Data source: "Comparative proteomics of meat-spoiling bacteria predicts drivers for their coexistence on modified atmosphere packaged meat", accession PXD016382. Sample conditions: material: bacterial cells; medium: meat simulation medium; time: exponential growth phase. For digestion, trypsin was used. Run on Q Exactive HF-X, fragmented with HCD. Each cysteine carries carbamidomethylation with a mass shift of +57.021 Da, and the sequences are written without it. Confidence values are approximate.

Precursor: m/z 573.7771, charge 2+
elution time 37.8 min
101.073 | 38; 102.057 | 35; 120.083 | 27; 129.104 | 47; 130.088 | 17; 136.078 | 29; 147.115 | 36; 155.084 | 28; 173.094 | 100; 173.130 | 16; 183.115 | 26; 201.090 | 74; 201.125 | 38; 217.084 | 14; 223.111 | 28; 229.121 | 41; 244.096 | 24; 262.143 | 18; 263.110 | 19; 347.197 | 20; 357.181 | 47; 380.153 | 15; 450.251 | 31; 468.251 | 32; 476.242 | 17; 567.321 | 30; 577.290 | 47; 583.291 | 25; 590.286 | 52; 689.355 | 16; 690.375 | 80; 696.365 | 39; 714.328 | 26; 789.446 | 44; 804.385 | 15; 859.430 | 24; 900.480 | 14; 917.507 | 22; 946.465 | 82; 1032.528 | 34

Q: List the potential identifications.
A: AESYEVSSFK
Probability: 99%
Competing matches: nothing close

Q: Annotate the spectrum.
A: [(173.094, "a2"), (946.465, "y8"), (201.090, "b2"), (129.104, "y1-H2O"), (696.365, "y6"), (147.115, "y1"), (102.057, "immonium E"), (468.251, "y4"), (567.321, "y5"), (136.078, "immonium Y"), (120.083, "immonium F"), (859.430, "y7"), (130.088, "y1-NH3"), (380.153, "int(ESY)")]
Probable second peptide in the scan: LDQVLTEAEK, 2+, precursor 573.32. Ions: b2 229.121, y3 347.197, b3 357.181, y4 476.242, y5 577.290, y6 690.375, y7 789.446, y8 917.507, y9 1032.528